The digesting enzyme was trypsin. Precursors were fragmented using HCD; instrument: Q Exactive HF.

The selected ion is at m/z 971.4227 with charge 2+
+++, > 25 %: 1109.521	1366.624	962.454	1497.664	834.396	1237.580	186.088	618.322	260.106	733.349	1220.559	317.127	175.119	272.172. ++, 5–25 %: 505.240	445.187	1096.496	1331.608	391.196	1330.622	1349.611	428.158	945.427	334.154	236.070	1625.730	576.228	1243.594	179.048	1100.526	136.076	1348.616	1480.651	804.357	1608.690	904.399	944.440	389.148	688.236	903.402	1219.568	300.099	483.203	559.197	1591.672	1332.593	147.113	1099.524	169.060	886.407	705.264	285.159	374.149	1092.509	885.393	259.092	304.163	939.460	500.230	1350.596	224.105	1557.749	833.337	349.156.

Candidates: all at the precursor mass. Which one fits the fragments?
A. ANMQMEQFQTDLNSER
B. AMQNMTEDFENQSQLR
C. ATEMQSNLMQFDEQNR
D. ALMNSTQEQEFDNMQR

Chosen: A (ANMQMEQFQTDLNSER). Per candidate, the matched b and y ions number 19 for A, 5 for B, 2 for C and 1 for D.

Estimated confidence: 0.99
Peak labels: 1109.52 -> y9+, 1366.62 -> y11+, 962.45 -> y8+, 1497.66 -> y12+, 834.40 -> y7+, 1237.58 -> y10+, 186.09 -> b2+, 618.32 -> y5+, 260.11 -> internal MQ, 733.35 -> y6+, 1220.56 -> y10-NH3+, 317.13 -> b3+, 175.12 -> y1+, 505.24 -> y4+, 445.19 -> b4+, 391.20 -> y3+, 1349.61 -> y11-H2O+ M+1, 428.16 -> b4-NH3+, 945.43 -> y8-NH3+, 1625.73 -> y13+, 576.23 -> b5+, 1348.62 -> y11-H2O+, 1480.65 -> y12-NH3+, 804.36 -> y13-H2O++, 1608.69 -> y13-NH3+, 944.44 -> y8-H2O+, 389.15 -> internal QME, 1219.57 -> y10-H2O+, 300.10 -> b3-NH3+, 559.20 -> b5-NH3+, 169.06 -> b2-NH3+, 705.26 -> b6+, 374.15 -> internal NMQ, 304.16 -> y2+, 833.34 -> b7+